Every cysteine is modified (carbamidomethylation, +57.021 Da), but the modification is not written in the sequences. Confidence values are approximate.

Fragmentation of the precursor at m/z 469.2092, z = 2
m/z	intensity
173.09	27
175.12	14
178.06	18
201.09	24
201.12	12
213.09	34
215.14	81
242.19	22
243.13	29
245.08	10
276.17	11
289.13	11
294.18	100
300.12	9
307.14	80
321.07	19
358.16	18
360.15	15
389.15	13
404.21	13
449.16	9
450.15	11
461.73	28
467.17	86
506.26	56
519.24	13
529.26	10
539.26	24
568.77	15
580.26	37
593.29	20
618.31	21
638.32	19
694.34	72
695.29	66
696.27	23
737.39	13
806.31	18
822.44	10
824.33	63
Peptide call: IEDICCK
Conf.: confident
Theoretical neutral mass: 936.4045 Da
Precursor error: -0.7 ppm
Bond coverage: 5 of 6
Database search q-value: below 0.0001
Taxon: Ruegeria pomeroyi
Precursor neutral mass: 936.404 Da
Marked peaks:
a2: 215.14
b2: 243.13
int ED: 245.08
y2-18: 289.13
y2: 307.14
int CC: 321.07
b3: 358.16
int DIC: 389.15
y3-18: 449.16
y3-17: 450.15
y3: 467.17
y4: 580.26
y5: 695.29
y6-18: 806.31
y6: 824.33
Probable co-eluting peptide: LKTSPDFK, 2+, precursor 468.26. Ions: b2 242.19, y2 294.18, y4 506.26, y5 593.29, y6 694.34, y7 822.44

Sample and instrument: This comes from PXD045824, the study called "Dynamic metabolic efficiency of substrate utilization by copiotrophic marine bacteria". Species listed for the study: Alteromonas macleodii and Ruegeria pomeroyi DSS-3. Conditions of this sample: strain: DSS-3; material: cells; medium: acetate. Proteins were subjected to digestion with trypsin. Instrument of acquisition: Orbitrap Fusion.